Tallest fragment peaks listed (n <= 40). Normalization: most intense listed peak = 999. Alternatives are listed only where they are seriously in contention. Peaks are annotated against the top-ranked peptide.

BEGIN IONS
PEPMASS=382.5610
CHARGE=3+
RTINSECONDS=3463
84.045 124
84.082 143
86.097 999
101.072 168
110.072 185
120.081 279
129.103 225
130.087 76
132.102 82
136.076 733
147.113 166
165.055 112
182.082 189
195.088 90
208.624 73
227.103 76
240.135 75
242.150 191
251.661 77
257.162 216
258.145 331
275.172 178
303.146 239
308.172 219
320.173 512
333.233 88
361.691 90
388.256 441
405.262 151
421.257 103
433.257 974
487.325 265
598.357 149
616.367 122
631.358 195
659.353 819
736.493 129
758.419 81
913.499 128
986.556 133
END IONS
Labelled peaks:
84.045	imm(E-H2O)
84.082	imm(K-NH3)
86.097	imm(L/I)
101.072	imm(Q)
129.103	y1-H2O
130.087	y1-NH3
136.076	imm(Y)
147.113	y1
227.103	int PE
242.150	int IQ
257.162	y2-H2O
258.145	y2-NH3
275.172	y2
303.146	b2-NH3
320.173	b2
388.256	y3
405.262	a3
433.257	b3
487.325	y4
598.357	y5-H2O
616.367	y5
631.358	a5
659.353	b5
758.419	b6
Rank 1: YRLPEVIQK
Estimated probability: 99%
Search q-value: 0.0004
Protein match: REST corepressor 1 (RCOR1, Q9UKL0)
Position in protein: 373-381
Protein's organism: Homo sapiens
Precursor neutral mass: 1144.661 Da

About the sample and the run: The biological source of the sample is Homo sapiens. Experimental condition: material: lung tumor tissue; clinical group: non-small cell lung carcinoma; extract: MHC class I immunoprecipitation (W6/32), eluted peptides. No protease step here; the peptides were measured undigested. Spectra from orbitrap.